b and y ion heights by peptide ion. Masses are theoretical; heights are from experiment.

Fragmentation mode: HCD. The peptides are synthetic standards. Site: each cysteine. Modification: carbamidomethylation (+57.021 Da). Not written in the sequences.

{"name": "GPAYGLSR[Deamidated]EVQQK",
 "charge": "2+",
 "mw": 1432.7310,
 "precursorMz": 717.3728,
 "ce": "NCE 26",
 "peak_list": [[147.11, 0.210, "y1"], [155.08, 0.350, "b2"], [226.12, 0.770, "b3"], [275.17, 0.270, "y2"], [389.18, 0.510, "b4"], [403.23, 0.380, "y3"], [446.20, 0.200, "b5"], [494.77, 0.020, "y8²⁺"], [502.30, 0.310, "y4"], [523.29, 0.020, "y9²⁺"], [559.29, 0.540, "b6"], [604.82, 0.450, "y10²⁺"], [631.34, 0.460, "y5"], [640.34, 0.070, "y11²⁺"], [646.32, 0.140, "b7"], [688.86, 0.140, "y12²⁺"], [788.43, 0.230, "y6"], [803.40, 0.050, "b8"], [875.46, 0.790, "y7"], [932.45, 0.060, "b9"], [988.54, 0.310, "y8"], [1031.52, 0.130, "b10"], [1045.56, 1.000, "y9"], [1159.57, 0.080, "b11"], [1208.63, 0.290, "y10"], [1279.66, 0.150, "y11"], [1287.63, 0.060, "b12"]]}

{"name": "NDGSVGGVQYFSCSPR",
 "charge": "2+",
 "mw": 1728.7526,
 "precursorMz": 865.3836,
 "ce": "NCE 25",
 "peak_list": [[175.12, 0.030, "y1"], [230.08, 0.230, "b2"], [272.17, 0.170, "y2"], [287.10, 0.130, "b3"], [359.20, 0.160, "y3"], [374.13, 0.360, "b4"], [473.20, 0.100, "b5"], [519.23, 0.110, "y4"], [530.22, 0.050, "b6"], [572.27, 0.020, "y9²⁺"], [587.24, 0.040, "b7"], [606.27, 0.390, "y5"], [629.29, 0.030, "y11²⁺"], [678.82, 0.090, "y12²⁺"], [686.31, 0.090, "b8"], [722.34, 0.040, "y13²⁺"], [750.85, 0.080, "y14²⁺"], [753.33, 0.390, "y6"], [808.36, 0.030, "y15²⁺"], [814.37, 0.060, "b9"], [916.40, 0.410, "y7"], [977.43, 0.050, "b10"], [1044.46, 0.650, "y8"], [1124.50, 0.030, "b11"], [1143.53, 0.130, "y9"], [1200.55, 0.290, "y10"], [1211.53, 0.010, "b12"], [1257.57, 1.000, "y11"], [1356.64, 0.210, "y12"], [1443.67, 0.040, "y13"], [1458.60, 0.010, "b14"], [1500.69, 0.030, "y14"]]}

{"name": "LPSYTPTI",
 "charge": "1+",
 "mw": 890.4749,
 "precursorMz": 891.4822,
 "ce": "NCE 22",
 "peak_list": [[211.14, 0.020, "b2"], [233.15, 0.010, "y2"], [330.20, 0.320, "y3"], [431.25, 0.160, "y4"], [461.24, 0.050, "b4"], [562.29, 1.000, "b5"], [594.31, 0.030, "y5"], [659.34, 0.020, "b6"], [760.39, 0.100, "b7"], [778.40, 0.110, "y7"]]}

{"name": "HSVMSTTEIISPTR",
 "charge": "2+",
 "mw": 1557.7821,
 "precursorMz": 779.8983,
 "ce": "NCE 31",
 "peak_list": [[175.12, 0.070, "y1"], [225.10, 1.000, "b2"], [324.17, 0.310, "b3"], [373.22, 0.110, "y3"], [437.19, 0.030, "b8²⁺"], [455.21, 0.150, "b4"], [460.25, 0.180, "y4"], [542.24, 0.050, "b5"], [573.34, 0.100, "y5"], [643.29, 0.020, "b6"], [686.42, 0.160, "y6"], [744.33, 0.020, "b7"], [815.46, 0.090, "y7"], [873.38, 0.050, "b8"], [916.51, 0.170, "y8"], [986.46, 0.050, "b9"], [1017.56, 0.190, "y9"], [1099.55, 0.040, "b10"], [1104.59, 0.460, "y10"], [1186.58, 0.020, "b11"], [1235.63, 0.560, "y11"], [1334.70, 0.560, "y12"], [1421.73, 0.500, "y13"]]}

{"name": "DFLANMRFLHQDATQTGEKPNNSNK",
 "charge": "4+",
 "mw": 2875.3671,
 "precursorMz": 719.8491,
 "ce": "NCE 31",
 "peak_list": [[147.11, 0.300, "y1"], [261.16, 0.200, "y2"], [263.10, 0.800, "b2"], [348.19, 0.050, "y3"], [376.19, 0.200, "b3"], [401.21, 0.100, "y7²⁺"], [447.22, 0.050, "b4"], [494.25, 0.050, "y9²⁺"], [544.77, 0.100, "y10²⁺"], [590.28, 0.100, "y16³⁺"], [623.31, 0.150, "b10²⁺"], [659.32, 0.150, "y12²⁺"], [673.33, 1.000, "y6"], [687.34, 0.150, "b11²⁺"], [694.84, 0.150, "y13²⁺"], [735.36, 0.050, "b19³⁺"], [744.86, 0.150, "b12²⁺"], [752.36, 0.150, "y14²⁺"], [780.37, 0.150, "b13²⁺"], [801.42, 0.150, "y7"], [805.72, 0.100, "b21³⁺"], [810.72, 0.150, "y21³⁺"], [816.38, 0.250, "y15²⁺"], [830.90, 0.100, "b14²⁺"], [834.40, 0.450, "y22³⁺"], [848.41, 0.100, "b7"], [872.10, 0.300, "y23³⁺"], [872.75, 0.400, "b23³⁺"], [884.91, 0.100, "y16²⁺"], [894.93, 0.100, "b15²⁺"], [930.46, 0.100, "y8"], [941.46, 0.050, "y17²⁺"], [945.45, 0.100, "b16²⁺"], [973.96, 0.050, "b17²⁺"], [987.49, 0.200, "y9"], [995.48, 0.100, "b8"], [1038.48, 0.150, "b18²⁺"], [1088.53, 0.200, "y10"], [1108.56, 0.300, "b9"], [1245.62, 0.100, "b10"]]}

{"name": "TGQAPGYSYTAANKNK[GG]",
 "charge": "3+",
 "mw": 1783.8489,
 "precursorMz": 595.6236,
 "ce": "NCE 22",
 "peak_list": [[131.08, 0.010, "y1²⁺"], [159.08, 0.060, "b2"], [261.16, 0.030, "y1"], [287.14, 0.190, "b3"], [344.69, 0.010, "y5²⁺"], [358.17, 0.250, "b4"], [380.21, 0.030, "y6²⁺"], [430.73, 0.040, "y7²⁺"], [503.29, 0.020, "y3"], [512.26, 0.030, "y8²⁺"], [555.78, 0.030, "y9²⁺"], [617.34, 0.080, "y4"], [665.82, 0.030, "y11²⁺"], [675.31, 0.030, "b7"], [688.37, 0.120, "y5"], [705.84, 0.060, "b14²⁺"], [714.35, 1.000, "y12²⁺"], [749.87, 0.530, "y13²⁺"], [759.41, 0.110, "y6"], [762.34, 0.040, "b8"], [813.90, 0.080, "y14²⁺"], [842.41, 0.060, "y15²⁺"], [860.46, 0.090, "y7"], [925.41, 0.030, "b9"], [1023.52, 0.020, "y8"], [1026.45, 0.020, "b10"], [1097.49, 0.010, "b11"], [1110.55, 0.010, "y9"]]}

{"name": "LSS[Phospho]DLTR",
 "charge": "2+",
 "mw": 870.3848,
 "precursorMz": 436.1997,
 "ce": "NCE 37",
 "peak_list": [[175.12, 0.500, "y1"], [201.12, 0.030, "b2"], [276.17, 0.250, "y2"], [389.25, 1.000, "y3"], [504.28, 0.330, "y4"], [758.31, 0.010, "y6"]]}

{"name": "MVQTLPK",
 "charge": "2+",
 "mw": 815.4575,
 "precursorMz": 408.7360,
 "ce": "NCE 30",
 "peak_list": [[147.11, 0.090, "y1"], [231.12, 0.190, "b2"], [244.17, 1.000, "y2"], [293.68, 0.010, "y5²⁺"], [357.25, 0.140, "y3"], [359.17, 0.030, "b3"], [458.30, 0.170, "y4"], [460.22, 0.020, "b4"], [586.36, 0.590, "y5"], [685.42, 0.380, "y6"]]}

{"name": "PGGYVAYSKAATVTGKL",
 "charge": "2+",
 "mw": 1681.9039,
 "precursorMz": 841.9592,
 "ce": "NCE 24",
 "peak_list": [[212.10, 0.100, "b3"], [260.20, 0.110, "y2"], [317.22, 0.200, "y3"], [375.17, 0.390, "b4"], [418.27, 0.300, "y4"], [474.23, 0.390, "b5"], [545.27, 0.310, "b6"], [618.38, 0.080, "y6"], [654.88, 0.020, "y13²⁺"], [683.85, 0.050, "b14²⁺"], [689.42, 0.080, "y7"], [708.34, 0.200, "b7"], [712.36, 0.050, "b15²⁺"], [736.41, 0.040, "y14²⁺"], [760.46, 0.140, "y8"], [764.92, 0.130, "y15²⁺"], [776.41, 1.000, "b16²⁺"], [793.43, 0.110, "y16²⁺"], [795.37, 0.060, "b8"], [888.55, 0.080, "y9"], [923.46, 0.110, "b9"], [975.58, 0.250, "y10"], [994.50, 0.070, "b10"], [1065.54, 0.090, "b11"], [1138.65, 0.300, "y11"], [1166.58, 0.090, "b12"], [1209.68, 0.440, "y12"], [1265.65, 0.200, "b13"], [1308.75, 0.160, "y13"], [1366.70, 0.120, "b14"], [1423.72, 0.090, "b15"]]}

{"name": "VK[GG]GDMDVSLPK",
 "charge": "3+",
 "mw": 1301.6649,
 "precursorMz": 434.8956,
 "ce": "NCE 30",
 "peak_list": [[147.11, 0.110, "y1"], [244.17, 1.000, "y2"], [257.63, 0.020, "b4²⁺"], [272.18, 0.020, "y5²⁺"], [342.21, 0.120, "b2"], [357.25, 0.120, "y3"], [380.67, 0.020, "b6²⁺"], [399.24, 0.020, "b3"], [444.28, 0.500, "y4"], [514.26, 0.160, "b4"], [543.35, 0.190, "y5"], [645.30, 0.100, "b5"], [658.38, 0.160, "y6"], [760.33, 0.350, "b6"], [859.40, 0.010, "b7"]]}

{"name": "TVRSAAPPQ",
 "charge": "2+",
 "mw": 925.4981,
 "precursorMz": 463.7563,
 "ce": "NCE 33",
 "peak_list": [[147.08, 0.050, "y1"], [201.12, 0.010, "b2"], [244.13, 0.320, "y2"], [293.67, 0.030, "b6²⁺"], [341.18, 0.430, "y3"], [342.20, 0.180, "b7²⁺"], [357.22, 0.030, "b3"], [444.26, 0.020, "b4"], [515.29, 0.090, "b5"], [586.33, 1.000, "b6"], [683.38, 0.090, "b7"], [726.39, 0.030, "y7"]]}